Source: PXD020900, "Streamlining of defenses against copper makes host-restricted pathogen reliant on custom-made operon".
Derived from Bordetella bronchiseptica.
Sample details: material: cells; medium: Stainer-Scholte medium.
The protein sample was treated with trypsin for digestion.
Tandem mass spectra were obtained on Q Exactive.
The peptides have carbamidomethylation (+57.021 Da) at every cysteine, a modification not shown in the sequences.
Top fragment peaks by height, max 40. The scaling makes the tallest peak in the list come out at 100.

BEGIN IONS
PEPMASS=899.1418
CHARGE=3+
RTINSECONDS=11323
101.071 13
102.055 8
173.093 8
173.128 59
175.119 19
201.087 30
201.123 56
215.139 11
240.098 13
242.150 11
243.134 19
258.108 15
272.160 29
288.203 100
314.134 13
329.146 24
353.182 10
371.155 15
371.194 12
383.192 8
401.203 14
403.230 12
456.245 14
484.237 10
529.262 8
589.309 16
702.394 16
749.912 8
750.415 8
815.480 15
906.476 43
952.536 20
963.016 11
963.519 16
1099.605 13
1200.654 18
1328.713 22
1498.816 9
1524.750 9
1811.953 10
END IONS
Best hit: SLAEQLELPTDGIQTFHLLWDLR (99%)
Formula: C123H191N31O37 | Calculated monoisotopic mass: 2694.4017 Da | Matched intensity: 97% | Backbone bonds with an ion: 17 of 22
Identified fragments: Q immonium 101.07; E immonium 102.06; int. AE-CO 173.09; a2 173.13; y1 175.12; int. AE 201.09; b2 201.12; int. LE-CO 215.14; int. EQ-H2O 240.10; int. QL 242.15; int. LE 243.13; int. EQ 258.11; b3 272.16; y2 288.20; int. PTD 314.13; int. AEQ 329.15; int. EQL-H2O 353.18; int. PTDG 371.16; int. EQL 371.19; b4-H2O 383.19; b4 401.20; y3 403.23; int. PTDGI 484.24; b5 529.26; y4 589.31; y5 702.39; y12(2+) 749.91; y12(2+) iso1 750.42; y6 815.48; y15(2+) 906.48; y7 952.54; y16(2+) 963.02; b9-H2O 963.52; y8 1099.61; y9 1200.65; y10 1328.71; y12 1498.82; y15 1811.95